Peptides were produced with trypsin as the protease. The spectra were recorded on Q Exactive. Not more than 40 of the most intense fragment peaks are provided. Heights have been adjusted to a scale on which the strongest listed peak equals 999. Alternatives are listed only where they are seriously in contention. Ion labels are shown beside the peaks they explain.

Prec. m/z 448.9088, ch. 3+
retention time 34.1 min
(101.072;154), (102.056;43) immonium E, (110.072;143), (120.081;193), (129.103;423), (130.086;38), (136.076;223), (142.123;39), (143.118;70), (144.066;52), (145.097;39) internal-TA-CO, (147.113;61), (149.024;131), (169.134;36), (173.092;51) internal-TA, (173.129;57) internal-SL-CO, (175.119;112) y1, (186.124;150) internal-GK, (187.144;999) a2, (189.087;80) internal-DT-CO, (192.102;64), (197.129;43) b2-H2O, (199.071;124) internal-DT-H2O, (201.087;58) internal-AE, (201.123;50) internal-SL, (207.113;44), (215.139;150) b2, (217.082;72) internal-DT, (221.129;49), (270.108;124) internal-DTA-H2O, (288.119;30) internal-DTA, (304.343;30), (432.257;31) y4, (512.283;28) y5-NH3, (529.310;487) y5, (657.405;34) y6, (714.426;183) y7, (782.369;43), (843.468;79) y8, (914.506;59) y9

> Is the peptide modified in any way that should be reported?
Negative.

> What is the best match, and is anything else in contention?
TLDTAEGKPGSLR 99%

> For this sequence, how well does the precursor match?
Since the calculated m/z is 448.9088, the error works out to +0.1 ppm.